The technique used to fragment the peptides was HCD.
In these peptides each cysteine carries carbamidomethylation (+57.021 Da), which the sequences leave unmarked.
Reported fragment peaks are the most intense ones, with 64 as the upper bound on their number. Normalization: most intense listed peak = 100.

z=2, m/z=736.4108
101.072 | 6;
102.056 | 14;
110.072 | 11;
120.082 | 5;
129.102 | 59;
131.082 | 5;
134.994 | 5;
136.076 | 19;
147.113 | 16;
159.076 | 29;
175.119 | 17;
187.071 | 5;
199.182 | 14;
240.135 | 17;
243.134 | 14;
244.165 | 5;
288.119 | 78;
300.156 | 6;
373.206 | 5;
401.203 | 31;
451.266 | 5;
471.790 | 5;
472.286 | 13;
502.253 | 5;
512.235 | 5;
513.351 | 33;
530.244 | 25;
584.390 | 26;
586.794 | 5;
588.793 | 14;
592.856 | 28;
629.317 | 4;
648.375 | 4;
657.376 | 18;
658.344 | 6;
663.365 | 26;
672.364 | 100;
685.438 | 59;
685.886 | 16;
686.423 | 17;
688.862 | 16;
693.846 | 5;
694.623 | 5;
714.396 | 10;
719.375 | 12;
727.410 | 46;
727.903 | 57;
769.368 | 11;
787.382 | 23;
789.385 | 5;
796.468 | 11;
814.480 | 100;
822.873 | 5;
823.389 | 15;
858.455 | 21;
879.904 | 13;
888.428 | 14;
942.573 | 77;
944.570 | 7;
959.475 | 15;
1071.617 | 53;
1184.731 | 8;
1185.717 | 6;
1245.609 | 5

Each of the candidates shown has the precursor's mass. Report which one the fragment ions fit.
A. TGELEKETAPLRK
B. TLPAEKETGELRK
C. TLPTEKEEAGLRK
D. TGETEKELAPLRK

A, peptide TGELEKETAPLRK. b and y ions matched in the spectrum: 20 for A, 3 for B, 3 for C and 11 for D.

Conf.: near certain, 99%
Identified fragments:
y1+	147.113
y4+	513.351
y5+	584.390
y6+	685.438
y7+	814.480
y8+	942.573
y8++	471.790
y9+	1071.617
y10++	592.856
y11++	657.376
y12++	685.886
b2+	159.076
b3+	288.119
b4+	401.203
b5+	530.244
b6+	658.344
b7+	787.382
b8+	888.428
b9+	959.475
b12++	663.365
y1-H2O+	129.102
y7-H2O+	796.468
y11-H2O++	648.375
b5-H2O+	512.235
b7-H2O+	769.368
a2+	131.082
a4+	373.206
a5+	502.253
p-H2O++	727.410
p-NH3++	727.903
int. GE	187.071
int. EL	243.134
int. GEL	300.156
E immonium	102.056